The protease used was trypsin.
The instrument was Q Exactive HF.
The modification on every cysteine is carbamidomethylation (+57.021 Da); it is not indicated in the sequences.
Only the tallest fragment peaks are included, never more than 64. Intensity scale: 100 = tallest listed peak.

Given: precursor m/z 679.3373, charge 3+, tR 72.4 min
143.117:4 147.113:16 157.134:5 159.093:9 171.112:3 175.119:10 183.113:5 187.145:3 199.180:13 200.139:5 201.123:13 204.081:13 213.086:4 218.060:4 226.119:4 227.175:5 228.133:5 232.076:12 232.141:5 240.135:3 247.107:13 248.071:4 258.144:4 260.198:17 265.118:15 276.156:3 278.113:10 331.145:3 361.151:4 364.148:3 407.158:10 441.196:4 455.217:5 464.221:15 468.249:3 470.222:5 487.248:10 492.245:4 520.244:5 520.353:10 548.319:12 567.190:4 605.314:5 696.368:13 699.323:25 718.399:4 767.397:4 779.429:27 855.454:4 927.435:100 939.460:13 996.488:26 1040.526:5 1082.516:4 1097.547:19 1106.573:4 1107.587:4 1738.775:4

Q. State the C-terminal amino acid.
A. K (lysine).

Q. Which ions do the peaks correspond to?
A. 143.117 -> AV-CO internal | 147.113 -> y1 | 171.112 -> AV internal | 187.145 -> y3++ | 199.180 -> II-CO internal | 204.081 -> a2 | 213.086 -> PD internal | 218.060 -> GC internal | 227.175 -> II internal | 232.076 -> b2 | 260.198 -> y2 | 331.145 -> b3 | 407.158 -> GSDF internal | 441.196 -> PDLD internal | 455.217 -> b8-H2O++ | 464.221 -> b8++ | 470.222 -> b4-NH3 | 487.248 -> b4 | 520.353 -> y4 | 699.323 -> b6 | 779.429 -> y7 | 927.435 -> b8 | 939.460 -> y8 | 996.488 -> y9 | 1040.526 -> b9 | 1097.547 -> b10

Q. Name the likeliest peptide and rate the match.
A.
  CAVRPDLDLGCGSDFIIK	99%